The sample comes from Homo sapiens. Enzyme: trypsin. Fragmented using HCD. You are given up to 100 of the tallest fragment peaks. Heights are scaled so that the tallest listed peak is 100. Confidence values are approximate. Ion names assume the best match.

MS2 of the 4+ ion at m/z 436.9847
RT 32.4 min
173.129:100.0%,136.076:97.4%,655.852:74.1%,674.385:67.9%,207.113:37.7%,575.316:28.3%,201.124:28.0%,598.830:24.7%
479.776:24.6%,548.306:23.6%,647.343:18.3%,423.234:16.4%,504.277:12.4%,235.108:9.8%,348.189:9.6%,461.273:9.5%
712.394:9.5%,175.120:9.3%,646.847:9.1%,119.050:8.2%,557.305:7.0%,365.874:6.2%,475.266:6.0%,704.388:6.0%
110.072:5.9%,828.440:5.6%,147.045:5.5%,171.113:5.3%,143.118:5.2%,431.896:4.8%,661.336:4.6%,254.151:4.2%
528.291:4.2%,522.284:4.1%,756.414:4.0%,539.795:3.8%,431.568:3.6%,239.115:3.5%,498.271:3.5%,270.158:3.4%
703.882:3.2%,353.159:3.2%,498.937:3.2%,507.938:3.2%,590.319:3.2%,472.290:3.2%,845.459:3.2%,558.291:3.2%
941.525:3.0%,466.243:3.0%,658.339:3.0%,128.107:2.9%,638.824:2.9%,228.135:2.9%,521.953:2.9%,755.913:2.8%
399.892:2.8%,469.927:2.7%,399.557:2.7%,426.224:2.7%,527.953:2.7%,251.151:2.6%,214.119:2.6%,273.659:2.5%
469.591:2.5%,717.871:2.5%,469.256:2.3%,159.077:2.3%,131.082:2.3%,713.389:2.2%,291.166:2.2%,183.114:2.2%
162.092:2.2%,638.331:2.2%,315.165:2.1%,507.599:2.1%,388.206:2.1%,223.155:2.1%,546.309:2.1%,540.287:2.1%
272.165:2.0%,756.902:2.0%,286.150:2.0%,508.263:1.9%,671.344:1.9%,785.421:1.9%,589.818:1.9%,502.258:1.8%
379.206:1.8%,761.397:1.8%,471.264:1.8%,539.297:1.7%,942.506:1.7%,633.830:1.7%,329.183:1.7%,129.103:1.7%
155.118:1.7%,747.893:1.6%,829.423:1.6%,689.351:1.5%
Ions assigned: 175.120 -> y1 | 546.309 -> y4 | 273.659 -> y4++ | 845.459 -> y7 | 423.234 -> y7++ | 479.776 -> y8++ | 548.306 -> y9++ | 365.874 -> y9+++ | 598.830 -> y10++ | 399.557 -> y10+++ | 655.852 -> y11++ | 712.394 -> y12++ | 475.266 -> y12+++ | 755.913 -> y13++ | 504.277 -> y13+++ | 527.953 -> y14+++ | 235.108 -> b2 | 828.440 -> y7-NH3 | 941.525 -> y8-NH3 | 471.264 -> y8-NH3++ | 539.297 -> y9-H2O++ | 539.795 -> y9-NH3++ | 589.818 -> y10-H2O++ | 590.319 -> y10-NH3++ | 646.847 -> y11-H2O++ | 647.343 -> y11-NH3++ | 703.882 -> y12-NH3++ | 207.113 -> a2 | 131.082 -> int. AS-CO | 143.118 -> int. LG-CO | 159.077 -> int. AS | 171.113 -> int. LG | 173.129 -> int. SI-CO | 183.114 -> int. SI-H2O | 201.124 -> int. SI | 223.155 -> int. HL-CO | 228.135 -> int. IN | 239.115 -> int. TH | 251.151 -> int. HL | 315.165 -> int. SIN | 329.183 -> int. INT | 353.159 -> int. NTH | 466.243 -> int. INTH | 110.072 -> H immonium | 136.076 -> Y immonium | 399.892 -> y10+++ 13C | 528.291 -> y14+++ 13C | 756.414 -> y13++ 13C
Likeliest peptide: YASINTHLGIEQSRR, almost certain, 99%
Elemental formula: C74H121N25O24 | Monoisotopic mass: 1743.9016 Da | Bond coverage: 10 of 14 | Measured neutral mass: 1743.910 Da | Residues the ladder does not order: G9-E11, Q12-R14